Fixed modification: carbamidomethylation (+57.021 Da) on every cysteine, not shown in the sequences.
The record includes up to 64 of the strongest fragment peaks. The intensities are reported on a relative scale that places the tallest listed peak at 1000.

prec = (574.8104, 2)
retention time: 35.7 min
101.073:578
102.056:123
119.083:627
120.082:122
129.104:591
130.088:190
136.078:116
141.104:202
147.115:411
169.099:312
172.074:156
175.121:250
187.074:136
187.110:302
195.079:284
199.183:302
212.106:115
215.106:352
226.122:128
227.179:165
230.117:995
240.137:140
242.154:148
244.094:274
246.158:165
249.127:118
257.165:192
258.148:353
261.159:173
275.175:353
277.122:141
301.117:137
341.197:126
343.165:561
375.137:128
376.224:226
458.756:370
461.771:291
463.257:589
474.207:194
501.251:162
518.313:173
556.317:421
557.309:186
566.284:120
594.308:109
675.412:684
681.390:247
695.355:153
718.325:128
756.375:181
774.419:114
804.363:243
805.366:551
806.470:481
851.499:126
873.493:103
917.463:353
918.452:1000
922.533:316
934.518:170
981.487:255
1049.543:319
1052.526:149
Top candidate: VDQMVLSTQK
Estimated probability: 99%
Close rivals: none in contention
Modified residues: none; Molecular formula: C48H85N13O17S; Calculated mass: 1147.5907 Da; Mass error: +13.5 ppm; Backbone bonds with an ion: 8 of 9; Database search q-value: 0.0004; Taxon: Carnobacterium maltaromaticum; Observed mass: 1147.606 Da; Order not shown by the fragments: V5-L6
Fragment assignments:
- imm Q, 101.073
- y1-H2O, 129.104
- y1-NH3, 130.088
- y1, 147.115
- a2, 187.110
- b2, 215.106
- y2-H2O, 257.165
- y2-NH3, 258.148
- y2, 275.175
- b3, 343.165
- internal-DQM, 375.137
- y3, 376.224
- y8-H2O^2, 458.756
- y4, 463.257
- b4, 474.207
- y6, 675.412
- b7-NH3, 756.375
- y8, 934.518
- y9, 1049.543

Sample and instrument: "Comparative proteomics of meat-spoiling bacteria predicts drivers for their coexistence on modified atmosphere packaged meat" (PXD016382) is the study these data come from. Sample details: material: bacterial cells; medium: meat simulation medium; time: exponential growth phase. Enzyme: trypsin. Instrument: Q Exactive HF-X, HCD.